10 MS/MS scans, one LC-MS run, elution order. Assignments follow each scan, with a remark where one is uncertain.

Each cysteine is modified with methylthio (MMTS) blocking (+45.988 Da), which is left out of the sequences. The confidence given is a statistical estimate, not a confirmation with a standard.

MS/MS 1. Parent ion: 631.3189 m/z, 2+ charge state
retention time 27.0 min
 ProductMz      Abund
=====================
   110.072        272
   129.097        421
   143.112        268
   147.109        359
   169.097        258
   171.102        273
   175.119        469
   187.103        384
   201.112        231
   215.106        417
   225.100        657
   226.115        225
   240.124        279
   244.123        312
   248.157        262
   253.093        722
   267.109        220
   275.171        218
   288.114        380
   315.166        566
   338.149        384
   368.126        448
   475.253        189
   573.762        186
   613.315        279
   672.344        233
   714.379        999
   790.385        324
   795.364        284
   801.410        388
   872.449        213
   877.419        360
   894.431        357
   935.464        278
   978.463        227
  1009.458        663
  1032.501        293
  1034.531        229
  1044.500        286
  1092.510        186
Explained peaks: 110.072 is Imm-H, 175.119 is y1, 315.166 is b3, 672.344 is y6, 1032.501 is y10
ID: LNSSSVSVSSHR isolated at M+2
Conf.: 0.20
Alternatives: LN[+0.9840]SSSVSVSSHR isolated at M+1, probability 0.05
Observed mass: 1260.623 Da (M+2 peak)

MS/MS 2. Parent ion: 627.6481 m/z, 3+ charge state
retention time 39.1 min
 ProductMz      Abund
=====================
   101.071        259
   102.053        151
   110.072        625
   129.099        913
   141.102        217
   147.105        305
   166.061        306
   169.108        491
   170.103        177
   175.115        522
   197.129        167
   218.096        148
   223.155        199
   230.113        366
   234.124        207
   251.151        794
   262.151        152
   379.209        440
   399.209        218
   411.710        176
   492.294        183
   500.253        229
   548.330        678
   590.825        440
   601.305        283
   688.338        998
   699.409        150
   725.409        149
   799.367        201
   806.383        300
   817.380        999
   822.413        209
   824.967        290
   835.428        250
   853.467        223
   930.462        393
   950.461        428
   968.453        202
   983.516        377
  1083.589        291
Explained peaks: 101.071 is Imm-Q, 102.053 is Imm-E, 110.072 is Imm-H, 223.155 is a2, 251.151 is b2, 262.151 is y2, 379.209 is b3, 399.209 is y3, 411.710 is b8^2+, 492.294 is b4, 500.253 is y4, 601.305 is y5, 688.338 is y6, 799.367 is y7-18, 806.383 is y15-18^2+, 817.380 is y7, 822.413 is b8, 930.462 is y8, 950.461 is b9
ID: LHQLTGGDQLESTTHSR isolated at M+1
Conf.: 0.99
Formula: C77H126N26O29; Share of listed intensity explained: 51%; Bonds covered: 11 of 16; Observed mass: 1879.922 Da (M+1 peak)

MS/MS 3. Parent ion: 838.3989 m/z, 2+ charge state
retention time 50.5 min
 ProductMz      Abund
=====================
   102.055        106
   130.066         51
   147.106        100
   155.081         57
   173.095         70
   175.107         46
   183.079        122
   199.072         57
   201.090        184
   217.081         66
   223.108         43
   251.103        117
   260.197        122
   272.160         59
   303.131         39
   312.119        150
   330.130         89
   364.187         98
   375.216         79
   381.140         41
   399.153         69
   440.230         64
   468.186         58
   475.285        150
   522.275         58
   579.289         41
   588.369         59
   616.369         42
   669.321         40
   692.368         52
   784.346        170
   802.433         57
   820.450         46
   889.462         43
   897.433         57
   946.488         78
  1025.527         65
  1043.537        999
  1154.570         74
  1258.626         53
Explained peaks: 102.055 is a1, 155.081 is internal-PG, 173.095 is a2, 183.079 is b2-18, 199.072 is internal-ES-18, 201.090 is b2, 217.081 is internal-ES, 260.197 is y2, 303.131 is internal-SSQ, 312.119 is b3-18, 330.130 is b3, 399.153 is b4-18, 522.275 is y10^2+, 616.369 is y5, 802.433 is y7, 889.462 is y8, 946.488 is y9, 1025.527 is y10-18, 1043.537 is y10, 1154.570 is y11-17, 1258.626 is y12
ID: EAESSQPGSGEQLDLK isolated at M+1
Conf.: 0.99
Formula: C68H111N19O30; Share of listed intensity explained: 65%; Bonds covered: 9 of 15; Observed mass: 1674.783 Da (M+1 peak)

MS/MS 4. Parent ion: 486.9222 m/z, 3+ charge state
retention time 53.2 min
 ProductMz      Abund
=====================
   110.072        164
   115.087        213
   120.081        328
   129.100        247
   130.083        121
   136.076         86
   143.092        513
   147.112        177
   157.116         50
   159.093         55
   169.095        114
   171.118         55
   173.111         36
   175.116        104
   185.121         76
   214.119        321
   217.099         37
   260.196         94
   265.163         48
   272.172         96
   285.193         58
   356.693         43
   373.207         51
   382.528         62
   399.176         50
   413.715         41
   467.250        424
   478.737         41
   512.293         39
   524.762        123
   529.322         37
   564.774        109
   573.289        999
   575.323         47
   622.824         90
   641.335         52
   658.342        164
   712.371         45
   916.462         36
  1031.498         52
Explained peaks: 115.087 is a2, 120.081 is Imm-F, 214.119 is b3, 265.163 is y4^2+, 272.172 is y2, 467.250 is y7^2+, 512.293 is y4-17, 524.762 is y8^2+, 529.322 is y4, 564.774 is y9-17^2+, 573.289 is y9^2+, 622.824 is y10^2+, 641.335 is y5-17, 658.342 is y11^2+, 916.462 is y7-17, 1031.498 is y8-17
ID: AAAVPDFQETRPR isolated at M+1
Conf.: 0.99
Formula: C63H100N20O20; Share of listed intensity explained: 57%; Bonds covered: 7 of 12; Observed mass: 1457.745 Da (M+1 peak)

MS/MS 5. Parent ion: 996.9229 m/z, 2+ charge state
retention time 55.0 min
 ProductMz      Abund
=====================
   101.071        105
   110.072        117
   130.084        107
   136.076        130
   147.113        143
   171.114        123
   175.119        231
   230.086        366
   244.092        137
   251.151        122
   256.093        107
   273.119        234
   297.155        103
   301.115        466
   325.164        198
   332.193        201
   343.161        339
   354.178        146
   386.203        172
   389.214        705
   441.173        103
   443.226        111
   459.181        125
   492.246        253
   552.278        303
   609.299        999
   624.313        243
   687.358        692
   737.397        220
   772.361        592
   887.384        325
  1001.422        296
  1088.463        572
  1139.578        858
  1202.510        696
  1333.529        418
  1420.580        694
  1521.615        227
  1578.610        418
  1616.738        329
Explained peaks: 101.071 is Imm-Q, 130.084 is y1-17, 136.076 is Imm-Y, 147.113 is y1, 171.114 is b2, 244.092 is internal-GDA, 301.115 is internal-GGDA, 332.193 is y3, 343.161 is b4, 389.214 is y4, 552.278 is y5, 609.299 is y6, 772.361 is y7, 887.384 is y8, 1001.422 is y9, 1088.463 is y10, 1202.510 is y11, 1420.580 is y13, 1521.615 is y14
ID: IGGDAGTSMNSNDYGYGGQK isolated at M+1
Conf.: 0.99
Formula: C81H122N24O33S; Share of listed intensity explained: 56%; Bonds covered: 14 of 19; Observed mass: 1991.831 Da (M+1 peak)

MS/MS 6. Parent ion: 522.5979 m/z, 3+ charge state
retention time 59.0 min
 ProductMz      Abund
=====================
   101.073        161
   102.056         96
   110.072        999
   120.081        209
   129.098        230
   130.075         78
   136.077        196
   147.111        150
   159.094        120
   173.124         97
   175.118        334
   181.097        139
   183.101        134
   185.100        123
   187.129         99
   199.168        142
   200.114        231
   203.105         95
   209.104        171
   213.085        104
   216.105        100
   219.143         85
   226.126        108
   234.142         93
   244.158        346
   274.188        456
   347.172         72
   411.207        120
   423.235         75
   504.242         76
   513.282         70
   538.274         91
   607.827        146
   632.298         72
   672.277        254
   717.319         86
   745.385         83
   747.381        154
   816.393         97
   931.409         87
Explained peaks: 110.072 is Imm-H, 120.081 is Imm-F, 175.118 is y1, 209.104 is b2, 274.188 is y2, 411.207 is b7^2+, 504.242 is y4, 538.274 is b5-18, 632.298 is y5, 745.385 is y6
ID: HAFSLHQLQN[+0.9840]DVR
Conf.: 0.95
Formula: C68H104N22O21; Share of listed intensity explained: 40%; Bonds covered: 6 of 12; Observed mass: 1564.772 Da

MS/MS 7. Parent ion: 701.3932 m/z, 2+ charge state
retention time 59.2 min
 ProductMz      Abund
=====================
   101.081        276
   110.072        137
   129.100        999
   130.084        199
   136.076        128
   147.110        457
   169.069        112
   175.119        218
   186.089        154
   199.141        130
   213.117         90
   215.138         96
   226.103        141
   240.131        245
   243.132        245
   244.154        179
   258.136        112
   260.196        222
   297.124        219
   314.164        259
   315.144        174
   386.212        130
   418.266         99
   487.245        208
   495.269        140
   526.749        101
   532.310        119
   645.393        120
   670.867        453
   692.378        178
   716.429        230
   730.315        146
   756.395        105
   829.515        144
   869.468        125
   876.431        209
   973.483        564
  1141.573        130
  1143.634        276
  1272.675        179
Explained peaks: 130.084 is y1-17, 147.110 is y1, 240.131 is b2-18, 260.196 is y2, 418.266 is y4, 532.310 is y5, 645.393 is y6, 692.378 is prec-17^2+, 716.429 is y7, 756.395 is b7, 829.515 is y8, 869.468 is b8, 1141.573 is b11, 1143.634 is y11, 1272.675 is y12
ID: KEANELALNSALK isolated at M+1
Conf.: 0.99
Formula: C60H105N17O21; Share of listed intensity explained: 33%; Bonds covered: 9 of 12; Observed mass: 1400.772 Da (M+1 peak)

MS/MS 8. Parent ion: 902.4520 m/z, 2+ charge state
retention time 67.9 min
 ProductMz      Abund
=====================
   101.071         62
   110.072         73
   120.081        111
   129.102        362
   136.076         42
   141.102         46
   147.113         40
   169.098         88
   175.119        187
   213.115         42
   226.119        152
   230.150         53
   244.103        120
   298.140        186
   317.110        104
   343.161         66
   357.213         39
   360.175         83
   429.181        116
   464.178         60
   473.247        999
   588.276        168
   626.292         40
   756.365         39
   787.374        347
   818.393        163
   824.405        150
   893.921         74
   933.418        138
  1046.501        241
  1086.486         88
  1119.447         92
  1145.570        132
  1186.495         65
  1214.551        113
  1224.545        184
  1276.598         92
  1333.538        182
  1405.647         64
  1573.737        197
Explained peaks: 101.071 is Imm-Q, 110.072 is Imm-H, 136.076 is Imm-Y, 175.119 is y1, 230.150 is b2, 298.140 is internal-PAE, 429.181 is internal-PAEM, 787.374 is y14^2+, 818.393 is y7, 933.418 is y8, 1046.501 is y9, 1145.570 is y10, 1405.647 is y12, 1573.737 is y14
ID: TKPAEMVLDAYSHGQR isolated at M+1
Conf.: 0.99
Formula: C77H123N23O25S; Share of listed intensity explained: 36%; Bonds covered: 7 of 15; Observed mass: 1802.889 Da (M+1 peak)

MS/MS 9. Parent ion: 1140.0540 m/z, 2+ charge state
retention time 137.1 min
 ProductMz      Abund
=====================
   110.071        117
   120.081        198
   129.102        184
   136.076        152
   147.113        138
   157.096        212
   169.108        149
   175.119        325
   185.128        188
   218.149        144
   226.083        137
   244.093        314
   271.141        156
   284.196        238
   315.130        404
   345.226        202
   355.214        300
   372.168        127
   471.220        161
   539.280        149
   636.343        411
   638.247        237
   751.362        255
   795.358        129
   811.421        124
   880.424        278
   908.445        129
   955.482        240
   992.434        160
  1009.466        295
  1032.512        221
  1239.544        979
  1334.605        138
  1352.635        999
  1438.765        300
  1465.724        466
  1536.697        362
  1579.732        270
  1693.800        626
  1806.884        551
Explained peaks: 129.102 is a2, 136.076 is Imm-Y, 157.096 is b2, 175.119 is y1, 185.128 is internal-AL, 226.083 is internal-NE-18, 244.093 is internal-NE, 271.141 is b3, 315.130 is internal-NEA, 345.226 is y3, 471.220 is b5, 636.343 is y5, 751.362 is y6, 795.358 is b8-17, 880.424 is y7, 908.445 is b9-17, 992.434 is y8-17, 1009.466 is y8, 1239.544 is y10, 1334.605 is y11-18, 1352.635 is y11, 1465.724 is y12, 1579.732 is y13, 1693.800 is y14, 1806.884 is y15
ID: GVNEALNNLLTEEEDYQGLR isolated at M+2
Conf.: 0.99
Formula: C96H153N27O37; Share of listed intensity explained: 73%; Bonds covered: 14 of 19; Observed mass: 2278.093 Da (M+2 peak)

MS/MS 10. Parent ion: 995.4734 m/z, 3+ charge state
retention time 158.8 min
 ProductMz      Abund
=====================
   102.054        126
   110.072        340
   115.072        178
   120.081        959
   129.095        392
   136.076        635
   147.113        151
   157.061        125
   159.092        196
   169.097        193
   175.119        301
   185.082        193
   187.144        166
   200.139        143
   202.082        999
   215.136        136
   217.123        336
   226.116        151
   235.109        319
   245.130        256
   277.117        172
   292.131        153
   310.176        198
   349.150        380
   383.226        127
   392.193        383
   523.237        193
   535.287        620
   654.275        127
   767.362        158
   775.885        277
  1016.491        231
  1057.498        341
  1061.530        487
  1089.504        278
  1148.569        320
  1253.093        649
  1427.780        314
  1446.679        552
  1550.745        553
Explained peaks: 102.054 is Imm-E, 110.072 is Imm-H, 120.081 is Imm-F, 136.076 is Imm-Y, 147.113 is y1, 159.092 is Imm-W, 169.097 is internal-PA, 202.082 is b2, 226.116 is internal-PQ, 245.130 is internal-PF, 277.117 is internal-FE, 292.131 is internal-QY, 310.176 is y2, 349.150 is b3, 392.193 is internal-PFF, 523.237 is internal-PFFM, 535.287 is y4, 654.275 is internal-PFFMM, 767.362 is internal-PFFMMI, 775.885 is y14^2+, 1057.498 is y19^2+, 1061.530 is y9, 1148.569 is y10, 1253.093 is y22^2+, 1550.745 is y14
ID: SNFEPFFMMISTPAPHSPWTAAPQYK isolated at M+2
Conf.: 0.90
Formula: C140H196N32O37S2; Share of listed intensity explained: 70%; Bonds covered: 10 of 25; Observed mass: 2983.398 Da (M+2 peak)

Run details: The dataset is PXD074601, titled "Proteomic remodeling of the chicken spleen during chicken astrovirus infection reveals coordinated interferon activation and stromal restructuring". This sample is of Gallus gallus origin. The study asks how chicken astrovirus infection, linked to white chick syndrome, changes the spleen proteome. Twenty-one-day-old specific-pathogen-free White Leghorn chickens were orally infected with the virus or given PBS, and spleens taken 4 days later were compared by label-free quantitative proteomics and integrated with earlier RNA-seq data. The proteins underwent trypsin digestion. The instrument used was Q Exactive.